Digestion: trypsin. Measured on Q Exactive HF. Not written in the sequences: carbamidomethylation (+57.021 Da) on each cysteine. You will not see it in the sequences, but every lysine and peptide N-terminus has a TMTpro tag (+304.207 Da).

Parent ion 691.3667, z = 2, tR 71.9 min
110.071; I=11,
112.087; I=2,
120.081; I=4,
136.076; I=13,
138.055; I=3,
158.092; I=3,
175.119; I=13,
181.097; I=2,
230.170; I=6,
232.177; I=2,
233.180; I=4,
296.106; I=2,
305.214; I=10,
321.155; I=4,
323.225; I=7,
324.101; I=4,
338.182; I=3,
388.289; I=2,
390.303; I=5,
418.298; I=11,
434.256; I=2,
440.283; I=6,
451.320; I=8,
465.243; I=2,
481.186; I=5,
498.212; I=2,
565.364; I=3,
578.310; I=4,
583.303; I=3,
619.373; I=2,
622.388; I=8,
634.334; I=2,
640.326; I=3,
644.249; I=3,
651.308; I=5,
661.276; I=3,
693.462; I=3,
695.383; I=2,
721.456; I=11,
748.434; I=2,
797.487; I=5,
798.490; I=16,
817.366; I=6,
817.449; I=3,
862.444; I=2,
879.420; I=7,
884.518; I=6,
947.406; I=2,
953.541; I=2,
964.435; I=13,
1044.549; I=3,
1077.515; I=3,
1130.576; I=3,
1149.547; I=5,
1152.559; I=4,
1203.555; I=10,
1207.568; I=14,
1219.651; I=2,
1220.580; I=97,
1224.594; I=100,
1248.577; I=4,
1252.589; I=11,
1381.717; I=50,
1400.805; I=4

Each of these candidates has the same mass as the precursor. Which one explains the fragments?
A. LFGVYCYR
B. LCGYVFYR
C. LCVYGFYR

A. Series b and y, matched ions: 12 for A, 5 for B and 5 for C.

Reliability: secure
Labelled peaks:
175.12	y1
338.18	y2
498.21	y3
661.28	y4
817.37	y6
964.44	y7
418.30	b1
565.36	b2
622.39	b3
721.46	b4
884.52	b5
1044.55	b6
158.09	y1-NH3
321.16	y2-NH3
481.19	y3-NH3
644.25	y4-NH3
947.41	y7-NH3
390.30	a1
693.46	a4
1381.72	precursor
112.09	imm. R-NH3
120.08	imm. F
136.08	imm. Y
305.21	cleaved tag